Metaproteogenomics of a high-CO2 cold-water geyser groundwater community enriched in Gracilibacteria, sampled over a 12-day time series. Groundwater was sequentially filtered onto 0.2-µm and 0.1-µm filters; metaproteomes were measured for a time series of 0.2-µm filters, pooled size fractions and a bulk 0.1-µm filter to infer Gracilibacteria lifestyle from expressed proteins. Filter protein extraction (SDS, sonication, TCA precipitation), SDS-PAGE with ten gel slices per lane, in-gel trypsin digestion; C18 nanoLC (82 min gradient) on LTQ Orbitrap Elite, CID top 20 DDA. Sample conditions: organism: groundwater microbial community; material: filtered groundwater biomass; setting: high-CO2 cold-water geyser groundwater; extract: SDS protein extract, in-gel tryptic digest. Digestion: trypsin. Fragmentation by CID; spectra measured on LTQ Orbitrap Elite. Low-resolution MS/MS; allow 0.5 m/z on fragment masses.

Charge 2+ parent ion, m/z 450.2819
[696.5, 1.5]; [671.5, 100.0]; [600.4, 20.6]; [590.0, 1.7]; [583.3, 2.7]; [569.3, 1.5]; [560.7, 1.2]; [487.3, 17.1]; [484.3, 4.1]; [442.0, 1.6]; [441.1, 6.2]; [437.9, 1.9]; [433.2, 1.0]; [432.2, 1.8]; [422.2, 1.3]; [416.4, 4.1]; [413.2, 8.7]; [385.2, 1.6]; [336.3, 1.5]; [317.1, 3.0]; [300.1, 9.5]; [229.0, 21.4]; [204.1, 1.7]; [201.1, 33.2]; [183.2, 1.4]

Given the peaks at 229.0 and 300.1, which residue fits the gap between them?
The residue mass of alanine (A) is 71.0, which matches the gap of 71.1.

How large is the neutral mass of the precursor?
Neutral mass: 898.549 Da; formula: (m/z − 1.00728) × 2.

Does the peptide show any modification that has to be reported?
No, none to report.

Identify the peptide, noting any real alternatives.
DIALAVIGK (high)

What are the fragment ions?
201.1: a2; 204.1: y2; 229.0: b2; 300.1: b3; 317.1: y3; 413.2: b4; 416.4: y4; 441.1: prec-H2O^2; 484.3: b5; 487.3: y5; 600.4: y6; 671.5: y7; 696.5: b7

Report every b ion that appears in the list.
b2, b3, b4, b5 and b7.